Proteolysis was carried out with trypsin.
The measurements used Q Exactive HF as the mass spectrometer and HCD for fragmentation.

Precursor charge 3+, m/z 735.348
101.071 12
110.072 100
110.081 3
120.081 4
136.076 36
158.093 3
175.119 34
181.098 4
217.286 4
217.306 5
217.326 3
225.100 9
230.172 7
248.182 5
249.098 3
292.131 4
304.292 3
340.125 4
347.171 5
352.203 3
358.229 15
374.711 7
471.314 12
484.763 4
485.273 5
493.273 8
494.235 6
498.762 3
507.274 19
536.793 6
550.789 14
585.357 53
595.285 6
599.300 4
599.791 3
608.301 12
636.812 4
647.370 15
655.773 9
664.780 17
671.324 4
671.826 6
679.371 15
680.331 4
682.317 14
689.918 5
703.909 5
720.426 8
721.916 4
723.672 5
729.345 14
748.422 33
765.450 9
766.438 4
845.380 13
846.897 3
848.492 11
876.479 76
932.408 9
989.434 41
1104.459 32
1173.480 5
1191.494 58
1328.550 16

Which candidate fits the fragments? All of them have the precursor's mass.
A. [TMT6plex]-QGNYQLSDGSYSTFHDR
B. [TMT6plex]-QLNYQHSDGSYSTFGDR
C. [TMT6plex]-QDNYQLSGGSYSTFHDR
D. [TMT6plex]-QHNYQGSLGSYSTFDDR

The answer is B. The number of matched b and y ions is 2 for A, 22 for B, 2 for C and 2 for D.

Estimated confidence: confident
Explained peaks:
175.119 y1
347.171 y3
494.235 y4
595.285 y5
682.317 y6
845.380 y7
932.408 y8
989.434 y9
1104.459 y10
1191.494 y11
1328.550 y12
664.780 y12++
358.229 b1
471.314 b2
585.357 b3
748.422 b4
876.479 b5
507.274 b6++
550.789 b7++
608.301 b8++
636.812 b9++
680.331 b10++
158.093 y1-NH3
1173.480 y11-H2O
655.773 y12-H2O++
498.762 b6-NH3++
599.300 b8-H2O++
599.791 b8-NH3++
671.324 b10-H2O++
846.897 b13-H2O++
720.426 a4
729.345 parent-H2O+++
225.100 int(HS)
292.131 int(YQ)
340.125 int(HSD)
101.071 immonium Q
110.072 immonium H
120.081 immonium F
136.076 immonium Y
230.172 intact tag
671.826 b10-H2O++ M+1